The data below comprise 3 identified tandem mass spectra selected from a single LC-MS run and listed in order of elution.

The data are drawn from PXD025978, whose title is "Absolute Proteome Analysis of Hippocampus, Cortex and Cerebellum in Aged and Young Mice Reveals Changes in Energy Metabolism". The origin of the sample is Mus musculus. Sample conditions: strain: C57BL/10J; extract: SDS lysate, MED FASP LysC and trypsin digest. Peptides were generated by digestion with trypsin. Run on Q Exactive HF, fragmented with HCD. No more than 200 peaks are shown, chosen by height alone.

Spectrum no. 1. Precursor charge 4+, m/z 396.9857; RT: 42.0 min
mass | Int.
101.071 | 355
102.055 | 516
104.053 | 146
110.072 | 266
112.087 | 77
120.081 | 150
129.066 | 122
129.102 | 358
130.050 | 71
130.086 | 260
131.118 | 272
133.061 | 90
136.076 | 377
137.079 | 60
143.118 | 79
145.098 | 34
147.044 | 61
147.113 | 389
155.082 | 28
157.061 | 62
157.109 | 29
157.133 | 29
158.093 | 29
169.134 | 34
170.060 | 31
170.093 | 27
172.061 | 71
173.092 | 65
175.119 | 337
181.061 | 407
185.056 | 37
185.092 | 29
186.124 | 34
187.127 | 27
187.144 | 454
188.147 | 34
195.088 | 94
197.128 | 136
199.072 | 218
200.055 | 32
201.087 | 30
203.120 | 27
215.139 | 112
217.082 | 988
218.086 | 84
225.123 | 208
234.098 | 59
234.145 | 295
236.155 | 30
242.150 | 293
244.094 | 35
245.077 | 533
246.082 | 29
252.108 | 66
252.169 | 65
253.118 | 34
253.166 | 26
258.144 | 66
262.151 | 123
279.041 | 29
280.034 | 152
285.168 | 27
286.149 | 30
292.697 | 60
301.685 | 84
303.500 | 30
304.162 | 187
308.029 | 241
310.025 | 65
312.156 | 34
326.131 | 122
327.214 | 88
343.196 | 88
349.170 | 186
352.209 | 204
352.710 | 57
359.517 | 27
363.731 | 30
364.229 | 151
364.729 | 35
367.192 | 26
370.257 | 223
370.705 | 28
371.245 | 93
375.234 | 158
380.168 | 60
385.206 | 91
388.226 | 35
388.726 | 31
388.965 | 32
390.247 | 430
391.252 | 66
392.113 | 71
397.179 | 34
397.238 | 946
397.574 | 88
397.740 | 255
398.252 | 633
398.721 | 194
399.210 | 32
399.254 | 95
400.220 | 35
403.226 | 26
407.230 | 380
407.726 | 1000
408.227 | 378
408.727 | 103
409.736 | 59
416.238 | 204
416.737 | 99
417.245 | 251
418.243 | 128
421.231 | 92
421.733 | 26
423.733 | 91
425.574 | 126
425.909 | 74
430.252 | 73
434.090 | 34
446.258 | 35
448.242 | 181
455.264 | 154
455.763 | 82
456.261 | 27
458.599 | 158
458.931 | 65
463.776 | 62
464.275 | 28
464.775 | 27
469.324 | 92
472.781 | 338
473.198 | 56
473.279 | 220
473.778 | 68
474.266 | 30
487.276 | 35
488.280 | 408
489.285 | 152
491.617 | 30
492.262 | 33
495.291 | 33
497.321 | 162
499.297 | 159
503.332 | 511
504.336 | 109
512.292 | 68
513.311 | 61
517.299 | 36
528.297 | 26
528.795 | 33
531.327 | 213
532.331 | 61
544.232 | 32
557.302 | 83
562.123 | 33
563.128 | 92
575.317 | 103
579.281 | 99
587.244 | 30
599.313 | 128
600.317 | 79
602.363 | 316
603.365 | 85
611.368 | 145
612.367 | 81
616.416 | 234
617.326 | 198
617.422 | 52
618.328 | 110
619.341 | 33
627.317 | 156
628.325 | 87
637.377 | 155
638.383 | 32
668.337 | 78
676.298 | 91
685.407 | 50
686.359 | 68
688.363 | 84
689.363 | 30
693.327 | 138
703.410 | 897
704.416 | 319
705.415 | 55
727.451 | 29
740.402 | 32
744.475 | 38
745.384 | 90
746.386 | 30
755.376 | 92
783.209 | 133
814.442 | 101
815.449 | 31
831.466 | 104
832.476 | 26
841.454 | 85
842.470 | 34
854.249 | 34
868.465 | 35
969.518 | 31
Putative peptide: TIRQLNDQLISRK
ID confidence: 0.99
Could also be: none
Modified residues: none | Molecular formula: C67H121N23O21 | Monoisotopic mass: 1583.9107 Da | Matched intensity: 17% | Protein: Trafficking protein particle complex 8 (Trappc8, A0A286YCX6) | Residues: 367-379 | Residues whose order the peaks leave open: S11-R12
Marked peaks:
m/z 101.071: imm. Q
m/z 112.087: imm. R-NH3
m/z 129.102: y1-H2O
m/z 130.086: y1-NH3
m/z 147.113: y1
m/z 186.124: b3²⁺
m/z 187.144: a2
m/z 188.147: a2 isotope
m/z 197.128: b2-H2O
m/z 215.139: b2
m/z 252.169: y4²⁺
m/z 363.731: y6-H2O²⁺
m/z 364.229: y6-NH3²⁺
m/z 364.729: y6-NH3²⁺ isotope
m/z 371.245: b3
m/z 390.247: y3
m/z 391.252: y3 isotope
m/z 421.231: b7²⁺
m/z 421.733: b7²⁺ isotope
m/z 430.252: y7²⁺
m/z 487.276: y8²⁺
m/z 495.291: y12³⁺
m/z 499.297: b4
m/z 503.332: y4
m/z 504.336: y4 isotope
m/z 616.416: y5
m/z 617.422: y5 isotope
m/z 727.451: y6-NH3
m/z 744.475: y6
m/z 841.454: b7
m/z 842.470: y7-NH3
m/z 969.518: b8
Probably co-isolated: RGLAVNMVDSK/3 at m/z 397.22, with y2 234.145, b3 327.214, y3 349.170, b4 398.252, y4 448.242, b5 497.321, y5 579.281, b6 611.368, y6 693.327

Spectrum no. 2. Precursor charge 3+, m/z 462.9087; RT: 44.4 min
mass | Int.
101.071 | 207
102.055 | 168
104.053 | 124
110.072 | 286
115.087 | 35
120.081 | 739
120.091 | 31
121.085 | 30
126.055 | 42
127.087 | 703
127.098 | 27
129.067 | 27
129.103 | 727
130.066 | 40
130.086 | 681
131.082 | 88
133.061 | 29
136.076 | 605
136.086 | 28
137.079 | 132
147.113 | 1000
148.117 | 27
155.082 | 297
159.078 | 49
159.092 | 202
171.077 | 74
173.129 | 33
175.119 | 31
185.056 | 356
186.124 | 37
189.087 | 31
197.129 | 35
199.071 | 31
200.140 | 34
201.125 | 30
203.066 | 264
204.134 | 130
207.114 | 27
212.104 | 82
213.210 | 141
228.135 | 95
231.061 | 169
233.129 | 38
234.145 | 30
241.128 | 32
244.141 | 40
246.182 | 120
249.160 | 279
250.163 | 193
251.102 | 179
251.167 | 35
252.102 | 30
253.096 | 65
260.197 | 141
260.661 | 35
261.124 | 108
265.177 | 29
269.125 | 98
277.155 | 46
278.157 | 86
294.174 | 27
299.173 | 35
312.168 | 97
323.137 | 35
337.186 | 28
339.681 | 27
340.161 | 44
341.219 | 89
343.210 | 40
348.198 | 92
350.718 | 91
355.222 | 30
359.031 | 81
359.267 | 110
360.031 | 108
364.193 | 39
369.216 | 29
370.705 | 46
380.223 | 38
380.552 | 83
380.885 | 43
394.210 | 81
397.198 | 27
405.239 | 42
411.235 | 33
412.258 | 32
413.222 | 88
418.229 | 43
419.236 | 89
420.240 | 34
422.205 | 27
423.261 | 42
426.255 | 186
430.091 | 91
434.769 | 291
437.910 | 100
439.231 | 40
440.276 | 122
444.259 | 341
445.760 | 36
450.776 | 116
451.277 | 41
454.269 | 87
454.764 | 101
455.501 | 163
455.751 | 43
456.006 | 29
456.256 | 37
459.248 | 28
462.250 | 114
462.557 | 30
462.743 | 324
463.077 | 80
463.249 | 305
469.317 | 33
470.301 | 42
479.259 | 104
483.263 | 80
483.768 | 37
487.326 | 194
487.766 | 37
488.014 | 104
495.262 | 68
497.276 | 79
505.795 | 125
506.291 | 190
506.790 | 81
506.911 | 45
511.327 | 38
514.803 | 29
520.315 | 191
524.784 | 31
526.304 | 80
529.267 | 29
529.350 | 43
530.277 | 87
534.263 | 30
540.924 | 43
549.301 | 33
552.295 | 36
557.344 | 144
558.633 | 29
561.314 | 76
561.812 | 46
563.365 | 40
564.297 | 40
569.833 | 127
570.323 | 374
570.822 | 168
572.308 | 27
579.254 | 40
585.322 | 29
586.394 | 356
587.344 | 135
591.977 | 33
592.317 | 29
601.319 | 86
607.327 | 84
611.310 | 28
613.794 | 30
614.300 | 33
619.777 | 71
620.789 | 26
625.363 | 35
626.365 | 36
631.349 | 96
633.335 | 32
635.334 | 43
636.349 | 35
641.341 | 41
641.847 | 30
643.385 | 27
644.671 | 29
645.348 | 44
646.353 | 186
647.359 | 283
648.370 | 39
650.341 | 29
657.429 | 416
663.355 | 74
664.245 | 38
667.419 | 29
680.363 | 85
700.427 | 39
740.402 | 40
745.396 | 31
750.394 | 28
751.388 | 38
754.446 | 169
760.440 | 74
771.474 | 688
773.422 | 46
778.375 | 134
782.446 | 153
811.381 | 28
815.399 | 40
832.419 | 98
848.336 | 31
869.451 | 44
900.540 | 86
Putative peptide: DDQQSLHRFLK
ID confidence: 0.98
Could also be: none
Modified residues: none | Molecular formula: C60H95N19O19 | Monoisotopic mass: 1385.7052 Da | Matched intensity: 27% | Protein: Transport and Golgi organization protein 1 homolog (Mia3, Q8BI84) | Residues: 912-922 | Residues whose order the peaks leave open: S5-L6
Marked peaks:
m/z 101.071: imm. Q
m/z 110.072: imm. H
m/z 120.081: imm. F
m/z 121.085: imm. F isotope
m/z 129.103: y1-H2O
m/z 130.086: y1-NH3
m/z 147.113: y1
m/z 148.117: y1 isotope
m/z 203.066: a2
m/z 204.134: y3²⁺
m/z 231.061: b2
m/z 260.197: y2
m/z 350.718: y5²⁺
m/z 450.776: y7²⁺
m/z 451.277: y7²⁺ isotope
m/z 505.795: y8-H2O²⁺
m/z 506.291: y8-NH3²⁺
m/z 506.790: y8-NH3²⁺ isotope
m/z 514.803: y8²⁺
m/z 563.365: y4
m/z 570.323: y9-NH3²⁺
m/z 570.822: y9-NH3²⁺ isotope
m/z 636.349: y10²⁺
m/z 700.427: y5
m/z 900.540: y7
Probably co-isolated: GPNAVQLVK/2 at m/z 463.28, with b2 155.082, y2 246.182, b3 269.125, b4 340.161, y3 359.267, b5 439.231, y4 487.326, y5 586.394, y6 657.429, y7 771.474

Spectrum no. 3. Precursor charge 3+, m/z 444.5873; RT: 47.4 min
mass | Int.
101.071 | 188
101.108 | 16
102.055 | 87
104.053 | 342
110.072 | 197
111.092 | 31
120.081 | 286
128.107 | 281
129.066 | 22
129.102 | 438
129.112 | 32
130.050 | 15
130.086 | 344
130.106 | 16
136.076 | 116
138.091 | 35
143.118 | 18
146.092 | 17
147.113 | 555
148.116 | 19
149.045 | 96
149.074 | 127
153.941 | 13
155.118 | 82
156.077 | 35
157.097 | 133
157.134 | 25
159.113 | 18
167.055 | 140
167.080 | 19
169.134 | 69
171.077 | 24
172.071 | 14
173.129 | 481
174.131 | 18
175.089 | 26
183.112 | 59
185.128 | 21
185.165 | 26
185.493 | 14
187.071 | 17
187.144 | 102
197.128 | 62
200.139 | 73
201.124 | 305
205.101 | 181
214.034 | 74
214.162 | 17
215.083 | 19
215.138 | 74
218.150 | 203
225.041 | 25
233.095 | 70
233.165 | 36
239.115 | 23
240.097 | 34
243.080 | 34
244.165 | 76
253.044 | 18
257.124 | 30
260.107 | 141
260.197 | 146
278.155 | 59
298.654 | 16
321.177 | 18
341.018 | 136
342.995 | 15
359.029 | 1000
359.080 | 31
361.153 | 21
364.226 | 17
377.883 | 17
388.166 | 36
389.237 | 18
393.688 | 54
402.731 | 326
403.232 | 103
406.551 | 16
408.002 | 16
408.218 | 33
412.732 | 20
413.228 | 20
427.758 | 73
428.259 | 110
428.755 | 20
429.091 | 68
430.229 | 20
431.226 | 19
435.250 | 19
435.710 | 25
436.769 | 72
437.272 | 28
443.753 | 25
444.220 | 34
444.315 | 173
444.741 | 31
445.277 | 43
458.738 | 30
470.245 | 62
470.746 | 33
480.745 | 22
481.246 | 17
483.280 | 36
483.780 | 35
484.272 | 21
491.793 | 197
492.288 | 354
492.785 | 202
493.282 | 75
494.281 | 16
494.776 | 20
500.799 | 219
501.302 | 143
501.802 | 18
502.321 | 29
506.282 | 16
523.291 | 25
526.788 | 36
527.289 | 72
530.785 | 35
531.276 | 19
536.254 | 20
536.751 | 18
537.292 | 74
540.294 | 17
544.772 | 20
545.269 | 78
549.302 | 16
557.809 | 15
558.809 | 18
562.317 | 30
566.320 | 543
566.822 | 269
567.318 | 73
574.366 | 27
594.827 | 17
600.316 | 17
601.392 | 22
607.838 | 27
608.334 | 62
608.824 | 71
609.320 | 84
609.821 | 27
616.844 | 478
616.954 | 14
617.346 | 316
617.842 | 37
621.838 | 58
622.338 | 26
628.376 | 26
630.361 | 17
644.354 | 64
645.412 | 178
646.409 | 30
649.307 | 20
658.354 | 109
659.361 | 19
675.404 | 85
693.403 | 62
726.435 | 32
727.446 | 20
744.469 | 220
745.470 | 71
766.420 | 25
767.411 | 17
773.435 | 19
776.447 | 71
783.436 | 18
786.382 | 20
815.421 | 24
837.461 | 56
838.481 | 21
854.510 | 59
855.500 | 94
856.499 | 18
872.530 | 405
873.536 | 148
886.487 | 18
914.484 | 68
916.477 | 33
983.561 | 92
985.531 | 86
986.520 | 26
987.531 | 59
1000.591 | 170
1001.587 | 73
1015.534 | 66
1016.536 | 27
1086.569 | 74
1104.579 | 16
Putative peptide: VTMQQVARTVAK
ID confidence: 0.99
Could also be: none
Modified residues: none | Molecular formula: C56H102N18O17S | Monoisotopic mass: 1330.7391 Da | Matched intensity: 54% | Protein: Calcium uptake protein 1, mitochondrial (Micu1, Q8VCX5) | Residues: 396-407 | Residues whose order the peaks leave open: none
Marked peaks:
m/z 101.071: imm. Q
m/z 101.108: imm. K
m/z 104.053: imm. M
m/z 129.102: y1-H2O
m/z 129.112: imm. R
m/z 130.086: y1-NH3
m/z 147.113: y1
m/z 148.116: y1 isotope
m/z 159.113: y3²⁺
m/z 173.129: a2
m/z 174.131: a2 isotope
m/z 183.112: b2-H2O
m/z 200.139: y2-H2O
m/z 201.124: b2
m/z 205.101: int. TM-CO
m/z 215.083: int. TM-H2O
m/z 218.150: y2
m/z 233.095: int. TM
m/z 257.124: int. QQ
m/z 260.107: int. MQ
m/z 361.153: int. TMQ
m/z 364.226: y7-NH3²⁺
m/z 377.883: y10³⁺
m/z 388.166: int. MQQ
m/z 427.758: y8-H2O²⁺
m/z 428.259: y8-NH3²⁺
m/z 436.769: y8²⁺
m/z 437.272: y8²⁺ isotope
m/z 491.793: y9-H2O²⁺
m/z 492.288: y9-NH3²⁺
m/z 492.785: y9-NH3²⁺ isotope
m/z 493.282: y9-NH3²⁺ 2nd isotope
m/z 500.799: y9²⁺
m/z 501.302: y9²⁺ isotope
m/z 501.802: y9²⁺ 2nd isotope
m/z 557.809: b10²⁺
m/z 566.320: y10²⁺
m/z 566.822: y10²⁺ isotope
m/z 574.366: y5
m/z 607.838: y11-H2O²⁺
m/z 608.334: y11-NH3²⁺
m/z 616.844: y11²⁺
m/z 617.346: y11²⁺ isotope
m/z 617.842: y11²⁺ 2nd isotope
m/z 628.376: y6-NH3
m/z 645.412: y6
m/z 646.409: y6 isotope
m/z 744.469: y7
m/z 745.470: y7 isotope
m/z 854.510: y8-H2O
m/z 855.500: y8-NH3
m/z 856.499: y8-NH3 isotope
m/z 872.530: y8
m/z 873.536: y8 isotope
m/z 886.487: a8
m/z 914.484: b8
m/z 983.561: y9-NH3
m/z 1000.591: y9
m/z 1001.587: y9 isotope
m/z 1015.534: b9
m/z 1016.536: b9 isotope